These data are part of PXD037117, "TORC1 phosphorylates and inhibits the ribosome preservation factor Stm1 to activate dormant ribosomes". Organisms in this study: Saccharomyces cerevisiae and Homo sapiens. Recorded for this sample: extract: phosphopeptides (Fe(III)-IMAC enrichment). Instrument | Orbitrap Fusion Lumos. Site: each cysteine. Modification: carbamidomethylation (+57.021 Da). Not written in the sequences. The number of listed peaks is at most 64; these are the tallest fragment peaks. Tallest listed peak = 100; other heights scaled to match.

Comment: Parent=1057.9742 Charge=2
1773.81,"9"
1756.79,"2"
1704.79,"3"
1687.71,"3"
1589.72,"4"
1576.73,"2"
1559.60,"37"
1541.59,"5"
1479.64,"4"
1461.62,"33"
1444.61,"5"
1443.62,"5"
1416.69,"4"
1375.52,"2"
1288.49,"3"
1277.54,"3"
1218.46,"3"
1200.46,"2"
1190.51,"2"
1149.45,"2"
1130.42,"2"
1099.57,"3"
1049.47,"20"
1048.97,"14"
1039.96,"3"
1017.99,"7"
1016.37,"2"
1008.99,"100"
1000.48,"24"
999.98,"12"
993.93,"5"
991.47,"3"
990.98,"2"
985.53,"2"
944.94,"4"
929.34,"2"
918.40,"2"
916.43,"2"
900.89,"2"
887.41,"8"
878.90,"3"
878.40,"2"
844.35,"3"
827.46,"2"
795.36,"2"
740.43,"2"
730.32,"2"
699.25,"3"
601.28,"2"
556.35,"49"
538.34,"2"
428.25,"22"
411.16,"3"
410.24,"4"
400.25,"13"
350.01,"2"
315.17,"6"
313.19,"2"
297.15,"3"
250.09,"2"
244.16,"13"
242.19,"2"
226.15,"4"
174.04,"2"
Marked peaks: 244.16 (y2 +PK); 411.16 (y3 +S[Phospho]); 699.25 (y5 +CQ); 929.34 (y7 +TE); 1016.37 (y8 +S); 1130.42 (y9 +N); 1288.49 (y11 +GT); 1375.52 (y12 +S); 1559.60 (y14 +PS); 844.35 (y15(2+) +K); 900.89 (y16(2+) +I); 993.93 (y18(2+) +GE); 315.17 (b3 +KGE); 428.25 (b4 +I); 556.35 (b5 +K); 740.43 (b7 +PS); 827.46 (b8 +S); 985.53 (b10 +GT); 1099.57 (b11 +N); 1416.69 (b14 +STE); 1576.73 (b15 +C); 1704.79 (b16 +Q); 226.15 (y2-18); 313.19 (y3-98); 601.28 (y5-98); 730.32 (y6-98); 918.40 (y8-98); 1190.51 (y11-98); 1277.54 (y12-98); 1461.62 (y14-98); 1541.59 (y14-18); 1589.72 (y15-98); 795.36 (y15-98(2+)); 916.43 (y17-98(2+)); 944.94 (y18-98(2+)); 297.15 (b3-18); 410.24 (b4-18); 538.34 (b5-18); 1773.81 (b17-98); 887.41 (b17-98(2+)); 400.25 (a4); 1008.99 (p-98(2+)); 1048.97 (p-18(2+)); 1049.47 (p-17(2+)); 242.19 (int(IK))
Possible sequences:
* KGEIKPSSGTNSTECQS[Phospho]PK (confidence 99%)
Modified residues: phosphorylation on S17
Calculated monoisotopic mass: 2113.9351 Da
Precursor error: -0.6 ppm
Share of listed intensity explained: 83%
Order taken from the database: G2-E3, P6-S7, G9-T10, T13-E14, P18-K19